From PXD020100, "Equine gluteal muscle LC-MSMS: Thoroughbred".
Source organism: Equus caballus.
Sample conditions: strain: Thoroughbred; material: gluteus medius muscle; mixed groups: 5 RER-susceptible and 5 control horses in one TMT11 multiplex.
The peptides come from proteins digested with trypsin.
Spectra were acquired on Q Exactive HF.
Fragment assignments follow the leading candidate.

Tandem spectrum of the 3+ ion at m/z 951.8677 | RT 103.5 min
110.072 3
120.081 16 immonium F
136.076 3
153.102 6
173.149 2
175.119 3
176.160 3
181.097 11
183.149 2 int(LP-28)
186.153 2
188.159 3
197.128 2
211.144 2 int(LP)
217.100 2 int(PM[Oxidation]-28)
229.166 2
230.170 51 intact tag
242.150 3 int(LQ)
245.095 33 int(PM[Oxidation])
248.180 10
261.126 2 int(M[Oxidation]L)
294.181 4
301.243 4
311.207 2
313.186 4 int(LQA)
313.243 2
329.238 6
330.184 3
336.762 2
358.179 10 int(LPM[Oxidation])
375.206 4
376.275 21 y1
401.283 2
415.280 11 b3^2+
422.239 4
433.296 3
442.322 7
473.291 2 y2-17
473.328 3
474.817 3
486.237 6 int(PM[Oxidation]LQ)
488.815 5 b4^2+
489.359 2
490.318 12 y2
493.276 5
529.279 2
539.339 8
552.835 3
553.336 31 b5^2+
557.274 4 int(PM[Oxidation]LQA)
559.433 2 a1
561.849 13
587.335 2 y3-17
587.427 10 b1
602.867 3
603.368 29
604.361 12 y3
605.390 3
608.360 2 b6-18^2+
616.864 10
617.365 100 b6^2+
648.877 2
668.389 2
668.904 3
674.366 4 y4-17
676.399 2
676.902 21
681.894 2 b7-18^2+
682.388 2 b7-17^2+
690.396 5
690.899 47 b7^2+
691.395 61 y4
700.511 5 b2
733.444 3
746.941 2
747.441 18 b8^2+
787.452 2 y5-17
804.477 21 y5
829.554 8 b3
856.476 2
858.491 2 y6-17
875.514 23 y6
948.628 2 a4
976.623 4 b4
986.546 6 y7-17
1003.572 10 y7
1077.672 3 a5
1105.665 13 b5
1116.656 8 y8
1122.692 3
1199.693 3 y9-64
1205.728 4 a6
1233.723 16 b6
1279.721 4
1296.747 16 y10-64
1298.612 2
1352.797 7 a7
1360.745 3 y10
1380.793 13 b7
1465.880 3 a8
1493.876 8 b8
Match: [TMT6plex]-K[TMT6plex]IEFEQFLPM[Oxidation]LQAISNNK[TMT6plex]
How sure: 0.98
Molecular formula: C122[13C]12H216N27[15N]3O35S | Calculated monoisotopic mass: 2852.6079 Da | Precursor error: -9.3 ppm | Share of listed intensity explained: 74% | Backbone bonds with an ion: 16 of 17 | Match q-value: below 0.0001 | Taxon: Equus caballus | Measured neutral mass: 2852.581 Da